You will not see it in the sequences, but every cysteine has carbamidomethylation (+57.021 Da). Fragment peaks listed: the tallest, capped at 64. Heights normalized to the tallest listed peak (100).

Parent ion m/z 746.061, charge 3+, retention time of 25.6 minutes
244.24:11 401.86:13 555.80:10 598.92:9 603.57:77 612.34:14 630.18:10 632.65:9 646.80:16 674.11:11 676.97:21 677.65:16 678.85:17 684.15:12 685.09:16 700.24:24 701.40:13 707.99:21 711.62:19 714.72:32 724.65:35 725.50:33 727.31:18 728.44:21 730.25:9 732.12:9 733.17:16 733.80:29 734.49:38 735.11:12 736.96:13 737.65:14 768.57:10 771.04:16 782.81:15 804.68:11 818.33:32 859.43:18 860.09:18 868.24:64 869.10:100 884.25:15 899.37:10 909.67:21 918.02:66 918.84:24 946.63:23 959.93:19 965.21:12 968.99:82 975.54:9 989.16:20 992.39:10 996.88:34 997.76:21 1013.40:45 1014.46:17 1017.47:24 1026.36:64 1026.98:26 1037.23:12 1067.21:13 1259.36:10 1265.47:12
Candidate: NADTVTADGKHIELAANIGTPK
Confidence: 0.99
Chemical formula: C95H158N28O34; Monoisotopic mass: 2235.1495 Da; Precursor neutral mass: 2235.161 Da; Residues the ladder does not order: N1-A2, T4-V5, D8-K10, N17-G19, P21-K22
Assignments: 244.24 y(2), 700.24 y(7), 1013.40 y(10), 632.65 y(12)(2+), 782.81 y(15)(2+), 818.33 y(16)(2+), 868.24 y(17)(2+), 968.99 y(19)(2+), 1026.36 y(20)(2+), 555.80 b(11)(2+), 676.97 b(13)(2+), 733.80 b(14)(2+), 804.68 b(16)(2+), 946.63 b(19)(2+), 996.88 b(20)(2+), 603.57 b(12)-H2O(2+), 724.65 b(14)-H2O(2+) or y(14)(2+), 918.02 y(18)(2+) or b(18)(2+), 701.40 y(7) 13C, 1014.46 y(10) 13C

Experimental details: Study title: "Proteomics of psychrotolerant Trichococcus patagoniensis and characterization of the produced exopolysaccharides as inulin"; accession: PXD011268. The sample analysed here came from Trichococcus patagoniensis. Experimental condition: strain: DSM 18806T; material: cells; treatment: growth at 30 °C; extract: French press lysate, in-gel tryptic digest; fraction: gel slice a. Proteolysis was carried out with trypsin. Acquisition: CID on LTQ Orbitrap. Fragments were measured at unit resolution, so match them within 0.5 m/z.